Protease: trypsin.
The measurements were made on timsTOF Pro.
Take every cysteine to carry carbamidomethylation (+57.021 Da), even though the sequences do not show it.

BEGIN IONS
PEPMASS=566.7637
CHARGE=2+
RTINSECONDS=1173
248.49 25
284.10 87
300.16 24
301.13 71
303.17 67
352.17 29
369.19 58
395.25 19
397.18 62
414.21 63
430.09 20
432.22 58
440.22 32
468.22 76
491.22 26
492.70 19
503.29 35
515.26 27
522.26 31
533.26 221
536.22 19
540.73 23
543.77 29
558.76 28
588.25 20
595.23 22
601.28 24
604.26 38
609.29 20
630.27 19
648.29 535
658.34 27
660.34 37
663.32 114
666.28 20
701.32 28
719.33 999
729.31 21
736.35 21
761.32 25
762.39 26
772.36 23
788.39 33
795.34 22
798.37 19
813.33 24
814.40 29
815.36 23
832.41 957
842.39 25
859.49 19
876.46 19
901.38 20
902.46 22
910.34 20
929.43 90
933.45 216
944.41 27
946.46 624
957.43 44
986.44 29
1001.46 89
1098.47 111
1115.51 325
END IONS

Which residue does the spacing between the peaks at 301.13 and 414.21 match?
The two peaks differ by 113.08; this matches leucine or isoleucine (L/I), residue mass 113.08.

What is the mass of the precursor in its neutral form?
Take the m/z, subtract 1.00728, multiply what remains by 2, and you get 1131.513 Da.

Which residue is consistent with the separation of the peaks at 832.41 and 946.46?
The step is 114.05; asparagine (N) has residue mass 114.04 and matches it.

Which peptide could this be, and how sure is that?
WNLADTEQR (firm, 99%)

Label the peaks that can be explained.
y2 at 303.17 | y3 at 432.22 | y4 at 533.26 | y5 at 648.29 | y6 at 719.33 | y7 at 832.41 | y8 at 946.46 | b2 at 301.13 | b3 at 414.21 | b6 at 701.32 | y4-H2O at 515.26 | y5-H2O at 630.27 | y7-H2O at 814.40 | y8-NH3 at 929.43 | b2-NH3 at 284.10 | b3-NH3 at 397.18 | b4-NH3 at 468.22 | b7-NH3 at 813.33

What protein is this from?
Uncharacterized protein (PDIGIT_LOCUS6694, A0A9W4UCF4), residues 198 to 206.

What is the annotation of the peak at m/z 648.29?
The annotation at m/z 648.29 is y5, which stands for the last 5 residues (DTEQR), charge 1+.

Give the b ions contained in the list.
b2, b3 and b6.